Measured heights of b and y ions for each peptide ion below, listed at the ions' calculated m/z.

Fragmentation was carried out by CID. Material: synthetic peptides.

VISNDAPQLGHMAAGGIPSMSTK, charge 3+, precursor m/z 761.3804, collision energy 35
529.26 / 2 b5; 566.79 / 1 b11++; 600.30 / 2 b6
632.31 / 2 b12++; 644.31 / 2 y13++; 650.32 / 14 y6
667.83 / 3 b13++; 672.82 / 3 y14++; 697.35 / 2 b7
703.35 / 5 b14++; 729.37 / 5 y15++; 731.86 / 3 b15++
816.91 / 4 b17++; 820.42 / 3 y8; 841.92 / 34 y17++
877.44 / 23 y9; 934.95 / 10 y19++; 938.49 / 1 b9
948.48 / 6 y10; 991.97 / 11 y20++; 995.52 / 1 b10
1019.52 / 3 y11; 1035.49 / 100 y21++; 1068.51 / 1 b22++
1092.03 / 2 y22++; 1150.56 / 1 y12

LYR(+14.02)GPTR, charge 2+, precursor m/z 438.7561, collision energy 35
175.12 / 15 y1; 215.62 / 1 y4++; 252.65 / 1 b4++
276.17 / 1 y2; 277.15 / 7 b2; 300.68 / 4 y5++
301.18 / 2 b5++; 351.70 / 3 b6++; 373.22 / 14 y3
382.21 / 15 y6++; 430.24 / 100 y4; 447.27 / 4 b3
504.29 / 2 b4; 600.36 / 4 y5; 601.35 / 2 b5
702.39 / 14 b6; 763.42 / 2 y6

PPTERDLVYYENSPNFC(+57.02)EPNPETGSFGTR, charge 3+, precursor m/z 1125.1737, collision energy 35
333.19 / 1 y3; 425.20 / 1 b4; 454.75 / 1 b8++
476.23 / 2 y9++; 480.26 / 3 y4; 536.28 / 2 b9++
567.29 / 4 y5; 581.30 / 5 b5; 581.78 / 2 y11++
617.81 / 2 b10++; 624.31 / 12 y6; 682.33 / 6 b11++
696.33 / 10 b6; 725.36 / 19 y7; 726.31 / 7 y13++
739.35 / 6 b12++; 782.87 / 5 b13++; 799.85 / 3 y14++
809.42 / 6 b7; 831.39 / 3 b14++; 854.40 / 4 y8
856.87 / 1 y15++; 888.42 / 6 b15++; 905.40 / 34 y16++
908.48 / 25 b8; 948.91 / 13 y17++; 951.45 / 62 y9
961.95 / 6 b16++; 1005.93 / 3 y18++; 1041.96 / 7 b17++
1065.50 / 5 y10; 1070.46 / 4 y19++; 1071.55 / 20 b9
1106.49 / 43 b18++; 1151.99 / 2 y20++; 1155.01 / 2 b19++
1162.55 / 100 y11; 1212.03 / 30 b20++; 1233.52 / 8 y21++
1234.61 / 14 b10; 1291.59 / 22 y12; 1325.08 / 3 b22++
1339.59 / 2 y23++; 1363.65 / 12 b11; 1375.61 / 4 b23++
1447.63 / 3 b25++; 1451.62 / 18 y13; 1475.16 / 1 y25++
1477.70 / 10 b12; 1521.17 / 2 b26++; 1549.68 / 2 b27++
1564.73 / 12 b13; 1590.20 / 3 y27++; 1598.69 / 7 y14
1712.73 / 3 y15; 1775.82 / 2 b15; 1809.79 / 11 y16
1896.82 / 3 y17; 1922.89 / 2 b16

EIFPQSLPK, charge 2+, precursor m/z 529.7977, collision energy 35
243.13 / 11 b2; 244.17 / 36 y2; 335.20 / 79 y6++
357.25 / 9 y3; 390.20 / 9 b3; 408.73 / 56 y7++
444.28 / 15 y4; 465.28 / 1 y8++; 572.34 / 6 y5
615.31 / 3 b5; 669.39 / 100 y6; 815.43 / 7 b7
816.46 / 39 y7; 929.55 / 20 y8

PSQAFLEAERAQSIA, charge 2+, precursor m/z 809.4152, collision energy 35
290.17 / 2 y3; 313.15 / 7 b3; 384.19 / 6 b4
418.23 / 3 y4; 489.27 / 3 y5; 531.26 / 9 b5
544.29 / 2 y10++; 565.29 / 7 b10++; 600.80 / 7 b11++
617.82 / 2 y11++; 644.34 / 14 b6; 645.37 / 19 y6
653.34 / 2 y12++; 664.83 / 78 b12++; 708.35 / 100 b13++
717.37 / 5 y13++; 764.89 / 51 b14++; 773.38 / 18 b7
774.41 / 21 y7; 844.42 / 11 b8; 845.45 / 27 y8
973.46 / 13 b9; 974.49 / 36 y9; 1087.57 / 23 y10
1129.56 / 23 b10; 1200.60 / 23 b11; 1234.64 / 14 y11
1305.68 / 7 y12; 1328.66 / 14 b12; 1415.69 / 4 b13
1433.74 / 1 y13

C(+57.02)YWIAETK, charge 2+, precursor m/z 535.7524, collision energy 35
248.16 / 13 y2; 324.10 / 24 b2; 374.21 / 2 y6++
377.20 / 7 y3; 448.24 / 31 y4; 510.18 / 25 b3
561.32 / 32 y5; 623.26 / 9 b4; 694.30 / 6 b5
747.40 / 100 y6; 823.34 / 11 b6; 910.47 / 3 y7
924.39 / 2 b7

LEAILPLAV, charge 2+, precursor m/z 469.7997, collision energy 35
189.12 / 8 y2; 243.13 / 4 b2; 302.21 / 1 y3
314.17 / 3 b3; 399.26 / 96 y4; 427.26 / 67 b4
512.34 / 88 y5; 540.34 / 100 b5; 625.43 / 1 y6
637.39 / 2 b6; 696.47 / 2 y7; 750.48 / 23 b7
821.51 / 50 b8; 825.51 / 1 y8